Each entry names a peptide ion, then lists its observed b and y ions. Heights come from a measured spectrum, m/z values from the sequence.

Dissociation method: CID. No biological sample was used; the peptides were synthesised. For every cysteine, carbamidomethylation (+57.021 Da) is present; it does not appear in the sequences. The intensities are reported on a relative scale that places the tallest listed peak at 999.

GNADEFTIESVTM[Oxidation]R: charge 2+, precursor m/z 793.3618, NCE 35
Mz 243.109 Int 10 b3
Mz 322.154 Int 50 y2
Mz 358.136 Int 40 b4
Mz 423.202 Int 420 y3
Mz 487.178 Int 90 b5
Mz 522.270 Int 170 y4
Mz 609.302 Int 649 y5
Mz 634.247 Int 150 b6
Mz 672.311 Int 40 y11 2+
Mz 707.830 Int 70 y12 2+
Mz 735.294 Int 130 b7
Mz 738.345 Int 999 y6
Mz 764.851 Int 20 y13 2+
Mz 848.378 Int 260 b8
Mz 851.429 Int 360 y7
Mz 952.477 Int 529 y8
Mz 977.421 Int 230 b9
Mz 1064.453 Int 90 b10
Mz 1099.545 Int 380 y9
Mz 1163.521 Int 120 b11
Mz 1228.588 Int 90 y10
Mz 1264.569 Int 40 b12
Mz 1343.615 Int 110 y11
Mz 1411.605 Int 30 b13

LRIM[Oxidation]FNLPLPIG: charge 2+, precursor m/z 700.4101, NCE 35
Mz 270.192 Int 10 b2
Mz 286.176 Int 450 y3
Mz 383.277 Int 10 b3
Mz 399.260 Int 30 y4
Mz 496.313 Int 260 y5
Mz 501.284 Int 50 b8 2+
Mz 530.312 Int 60 b4
Mz 557.826 Int 70 b9 2+
Mz 606.352 Int 340 b10 2+
Mz 609.397 Int 80 y6
Mz 643.868 Int 70 y11 2+
Mz 662.894 Int 749 b11 2+
Mz 677.380 Int 220 b5
Mz 791.423 Int 60 b6
Mz 870.508 Int 50 y8
Mz 904.507 Int 400 b7
Mz 1001.560 Int 30 b8
Mz 1114.644 Int 999 b9
Mz 1130.628 Int 20 y10
Mz 1211.697 Int 20 b10

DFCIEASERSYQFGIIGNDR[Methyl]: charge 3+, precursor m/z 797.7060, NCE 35
Mz 304.162 Int 20 y2
Mz 418.204 Int 80 y3
Mz 423.133 Int 20 b3
Mz 453.246 Int 40 y8 2+
Mz 475.226 Int 539 y4
Mz 517.275 Int 30 y9 2+
Mz 536.217 Int 50 b4
Mz 554.740 Int 20 b9 2+
Mz 588.310 Int 460 y5
Mz 598.807 Int 30 y10 2+
Mz 642.323 Int 40 y11 2+
Mz 665.260 Int 40 b5
Mz 679.788 Int 60 b11 2+
Mz 701.394 Int 90 y6
Mz 720.373 Int 20 y12 2+
Mz 736.297 Int 60 b6
Mz 743.817 Int 170 b12 2+
Mz 758.416 Int 230 y7
Mz 784.894 Int 260 y13 2+
Mz 817.351 Int 200 b13 2+
Mz 828.410 Int 60 y14 2+
Mz 845.862 Int 390 b14 2+
Mz 863.929 Int 40 y15 2+
Mz 902.404 Int 999 b15 2+
Mz 905.484 Int 90 y8
Mz 928.450 Int 90 y16 2+
Mz 952.372 Int 110 b8
Mz 958.946 Int 819 b16 2+
Mz 984.992 Int 50 y17 2+
Mz 987.457 Int 240 b17 2+
Mz 1033.542 Int 70 y9
Mz 1044.478 Int 30 b18 2+
Mz 1065.008 Int 50 y18 2+
Mz 1101.992 Int 40 b19 2+
Mz 1108.473 Int 30 b9
Mz 1138.542 Int 10 y19 2+
Mz 1195.505 Int 30 b10
Mz 1358.568 Int 20 b11
Mz 1439.739 Int 10 y12
Mz 1486.627 Int 20 b12

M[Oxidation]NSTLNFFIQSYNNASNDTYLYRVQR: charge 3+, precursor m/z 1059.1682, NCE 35
Mz 349.118 Int 20 b3
Mz 402.246 Int 10 y3
Mz 417.751 Int 20 y6 2+
Mz 450.165 Int 20 b4
Mz 499.283 Int 20 y7 2+
Mz 549.806 Int 80 y8 2+
Mz 563.249 Int 30 b5
Mz 607.320 Int 20 y9 2+
Mz 664.341 Int 50 y10 2+
Mz 677.292 Int 30 b6
Mz 707.857 Int 110 y11 2+
Mz 743.376 Int 100 y12 2+
Mz 800.397 Int 60 y13 2+
Mz 824.361 Int 70 b7
Mz 834.494 Int 20 y6
Mz 857.419 Int 170 y14 2+
Mz 938.950 Int 110 y15 2+
Mz 971.429 Int 40 b8
Mz 997.558 Int 40 y7
Mz 1046.496 Int 529 y17 2+
Mz 1084.513 Int 40 b9
Mz 1098.605 Int 40 y8
Mz 1103.038 Int 539 y18 2+
Mz 1176.572 Int 919 y19 2+
Mz 1212.572 Int 50 b10
Mz 1213.632 Int 40 y9
Mz 1299.604 Int 70 b11
Mz 1307.128 Int 999 y21 2+
Mz 1363.670 Int 480 y22 2+
Mz 1387.629 Int 10 b23 2+
Mz 1414.707 Int 729 y11
Mz 1437.164 Int 20 b24 2+
Mz 1457.710 Int 490 y24 2+
Mz 1485.745 Int 10 y12
Mz 1501.193 Int 10 b25 2+
Mz 1514.731 Int 40 y25 2+
Mz 1576.710 Int 20 b13
Mz 1848.822 Int 10 b16

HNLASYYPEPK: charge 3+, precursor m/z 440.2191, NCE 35
Mz 147.113 Int 10 y1
Mz 218.619 Int 40 b4 2+
Mz 235.634 Int 180 y4 2+
Mz 244.166 Int 50 y2
Mz 252.109 Int 10 b2
Mz 262.135 Int 30 b5 2+
Mz 317.166 Int 110 y5 2+
Mz 343.666 Int 60 b6 2+
Mz 365.193 Int 40 b3
Mz 373.208 Int 10 y3
Mz 398.697 Int 120 y6 2+
Mz 425.198 Int 539 b7 2+
Mz 470.261 Int 999 y4
Mz 523.262 Int 100 b5
Mz 538.246 Int 40 b9 2+
Mz 633.324 Int 240 y5
Mz 686.326 Int 410 b6
Mz 796.388 Int 30 y6
Mz 849.389 Int 60 b7
Mz 883.420 Int 30 y7

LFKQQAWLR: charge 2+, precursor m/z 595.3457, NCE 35
Mz 175.119 Int 20 y1
Mz 261.160 Int 40 b2
Mz 288.203 Int 70 y2
Mz 389.255 Int 40 b3
Mz 465.269 Int 999 y7 2+
Mz 474.282 Int 160 y3
Mz 517.313 Int 180 b4
Mz 538.804 Int 380 y8 2+
Mz 545.319 Int 210 y4
Mz 645.372 Int 40 b5
Mz 673.378 Int 440 y5
Mz 716.409 Int 50 b6
Mz 801.437 Int 889 y6
Mz 902.488 Int 50 b7
Mz 929.532 Int 260 y7
Mz 1015.572 Int 70 b8

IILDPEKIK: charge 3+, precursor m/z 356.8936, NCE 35
Mz 147.113 Int 30 y1
Mz 227.175 Int 190 b2
Mz 260.197 Int 10 y2
Mz 307.697 Int 320 y5 2+
Mz 340.259 Int 40 b3
Mz 365.211 Int 10 y6 2+
Mz 421.753 Int 999 y7 2+
Mz 455.286 Int 90 b4
Mz 478.295 Int 270 y8 2+
Mz 614.387 Int 70 y5

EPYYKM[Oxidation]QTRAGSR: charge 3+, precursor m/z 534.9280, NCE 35
Mz 461.730 Int 30 y8 2+
Mz 525.777 Int 10 y9 2+
Mz 529.237 Int 999 b8 2+
Mz 607.309 Int 30 y10 2+
Mz 688.841 Int 30 y11 2+